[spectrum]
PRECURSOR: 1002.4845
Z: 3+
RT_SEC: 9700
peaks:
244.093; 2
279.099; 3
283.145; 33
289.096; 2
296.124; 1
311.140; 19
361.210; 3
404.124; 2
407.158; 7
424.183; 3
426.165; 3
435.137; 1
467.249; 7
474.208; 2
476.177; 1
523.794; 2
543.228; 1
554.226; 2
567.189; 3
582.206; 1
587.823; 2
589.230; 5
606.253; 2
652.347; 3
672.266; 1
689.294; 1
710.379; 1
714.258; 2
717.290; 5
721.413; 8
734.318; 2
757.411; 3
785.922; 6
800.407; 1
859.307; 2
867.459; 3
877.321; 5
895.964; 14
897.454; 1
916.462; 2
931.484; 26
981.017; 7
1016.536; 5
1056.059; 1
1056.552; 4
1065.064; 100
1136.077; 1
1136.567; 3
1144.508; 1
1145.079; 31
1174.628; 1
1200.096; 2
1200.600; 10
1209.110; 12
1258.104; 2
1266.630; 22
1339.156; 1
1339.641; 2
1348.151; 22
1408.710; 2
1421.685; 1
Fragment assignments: 244.093 is int. DQ, 279.099 is int. YD, 283.145 is a2, 289.096 is int. QC(cam), 311.140 is b2, 361.210 is y5++, 404.124 is int. DQC(cam), 407.158 is int. YDQ, 426.165 is int. FYD, 467.249 is y7++, 474.208 is b3, 523.794 is y8++, 554.226 is int. FYDQ, 567.189 is int. YDQC(cam), 587.823 is y9++, 589.230 is b4, 652.347 is y10++, 689.294 is a5, 717.290 is b5, 721.413 is y5, 757.411 is y12++, 785.922 is y13++, 859.307 is b6-H2O, 867.459 is y14++, 877.321 is b6, 895.964 is y15++, 916.462 is y7-NH3, 931.484 is y16++, 981.017 is y17++, 1016.536 is y18++, 1056.059 is y19-H2O++, 1056.552 is y19-NH3++, 1065.064 is y19++, 1136.077 is y20-H2O++, 1136.567 is y20-NH3++, 1145.079 is y20++, 1174.628 is y9, 1200.096 is y21-H2O++, 1200.600 is y21-NH3++, 1209.110 is y21++, 1258.104 is y22-NH3++, 1266.630 is y22++, 1339.156 is y23-H2O++, 1339.641 is y23-NH3++, 1348.151 is y23++, 1421.685 is y24++
Candidates, best first:
1. YFYDQC(cam)PAVAGYGPIEQLPDYNRIR, firm, 99%
Chemical formula: C137H197N35O40S
Mass error: +4.6 ppm
Matched intensity: 95%
Cleavages seen: 18 of 24
Source protein: Cytochrome b-c1 complex subunit 1, mitochondrial (Uqcrc1, Q9CZ13)
Location: 448-472
Protein's organism: Mus musculus
Order not fixed by the main ion series: P14-I15, P19-D20, Y21-R25

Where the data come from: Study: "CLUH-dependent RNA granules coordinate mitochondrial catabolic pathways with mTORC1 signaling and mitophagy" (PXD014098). Sample species: Mus musculus. Sample conditions: material: primary hepatocytes; genotype: liver-specific Cluh knockout. Protein cleavage by trypsin. Fragment spectra were generated by HCD and measured on Q Exactive.